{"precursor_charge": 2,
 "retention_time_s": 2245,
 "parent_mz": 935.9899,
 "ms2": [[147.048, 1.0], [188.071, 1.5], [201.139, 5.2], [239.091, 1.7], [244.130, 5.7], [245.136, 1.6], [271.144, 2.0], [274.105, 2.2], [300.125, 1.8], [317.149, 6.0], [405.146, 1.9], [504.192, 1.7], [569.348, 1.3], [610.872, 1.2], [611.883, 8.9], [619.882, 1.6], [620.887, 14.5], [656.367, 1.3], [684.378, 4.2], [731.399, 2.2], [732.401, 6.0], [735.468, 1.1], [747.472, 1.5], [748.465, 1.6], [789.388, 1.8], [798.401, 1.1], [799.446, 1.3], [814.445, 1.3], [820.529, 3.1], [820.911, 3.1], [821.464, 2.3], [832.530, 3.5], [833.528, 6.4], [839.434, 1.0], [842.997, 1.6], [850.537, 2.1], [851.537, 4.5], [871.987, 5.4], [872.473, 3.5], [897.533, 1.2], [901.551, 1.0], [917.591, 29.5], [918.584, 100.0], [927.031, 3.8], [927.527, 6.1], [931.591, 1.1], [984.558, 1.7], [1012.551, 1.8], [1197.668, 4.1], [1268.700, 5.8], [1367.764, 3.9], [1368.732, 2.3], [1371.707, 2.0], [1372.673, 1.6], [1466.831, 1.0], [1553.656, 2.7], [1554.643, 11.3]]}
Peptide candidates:
#1 GSEMVVAGKLQDRGPDVL	90%
Mass error: +1.8 ppm | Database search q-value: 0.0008 | Protein: Inter-alpha-trypsin inhibitor heavy chain H4 (ITIH4, Q14624) | Location: 488-505 | Organism: Homo sapiens | Order not fixed by the main ion series: G1-E3, G8-K9, L10-D12, G14-D16, V17-L18
Peak identities:
656.367  y6
1012.551  y9
1197.668  y11
1268.700  y12
1367.764  y13
684.378  y13^2
1466.831  y14
799.446  y15^2
274.105  b3
405.146  b4
1371.707  b13
820.911  b16^2

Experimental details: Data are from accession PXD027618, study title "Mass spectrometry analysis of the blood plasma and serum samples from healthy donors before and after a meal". Sample origin: Homo sapiens. Enzyme: none (no digestion step). Measured on Q Exactive HF.